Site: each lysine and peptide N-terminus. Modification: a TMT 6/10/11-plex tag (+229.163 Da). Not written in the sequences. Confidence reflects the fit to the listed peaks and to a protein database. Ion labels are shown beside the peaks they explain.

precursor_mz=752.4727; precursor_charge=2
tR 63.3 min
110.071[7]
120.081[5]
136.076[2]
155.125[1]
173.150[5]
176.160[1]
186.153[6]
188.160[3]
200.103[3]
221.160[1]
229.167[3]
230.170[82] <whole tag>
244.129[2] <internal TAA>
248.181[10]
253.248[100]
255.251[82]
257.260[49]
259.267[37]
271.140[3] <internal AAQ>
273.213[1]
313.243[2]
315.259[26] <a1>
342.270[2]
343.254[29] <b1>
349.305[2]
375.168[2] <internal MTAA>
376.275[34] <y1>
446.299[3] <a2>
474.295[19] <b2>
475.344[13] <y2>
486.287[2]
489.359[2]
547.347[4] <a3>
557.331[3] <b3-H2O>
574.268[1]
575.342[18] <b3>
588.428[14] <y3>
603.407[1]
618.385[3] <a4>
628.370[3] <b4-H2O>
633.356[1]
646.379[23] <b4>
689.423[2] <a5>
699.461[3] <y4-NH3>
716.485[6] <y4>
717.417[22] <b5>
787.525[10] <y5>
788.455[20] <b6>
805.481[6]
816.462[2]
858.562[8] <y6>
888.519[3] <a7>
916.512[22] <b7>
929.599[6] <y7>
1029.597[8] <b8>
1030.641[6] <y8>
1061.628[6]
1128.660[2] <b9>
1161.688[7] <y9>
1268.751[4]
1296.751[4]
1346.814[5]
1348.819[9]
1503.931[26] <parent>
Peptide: IMTAAAQLVK
How sure: near certain, 99%
Mods: only the fixed ones; Precursor mass error: +3.2 ppm; Matched intensity: 54%; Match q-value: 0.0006; From protein: Aminoaldehyde dehydrogenase 2, peroxisomal (AMADH2, Q93YB2); Organism: Pisum sativum; Measured neutral mass: 1502.931 Da; Order not shown by the fragments: none

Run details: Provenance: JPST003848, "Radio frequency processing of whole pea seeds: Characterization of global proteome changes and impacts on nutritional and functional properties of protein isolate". The sample under study is from Lathyrus oleraceus subsp. oleraceus. Recorded for this sample: material: seed protein isolate. Protease: trypsin. Which instrument? Q Exactive.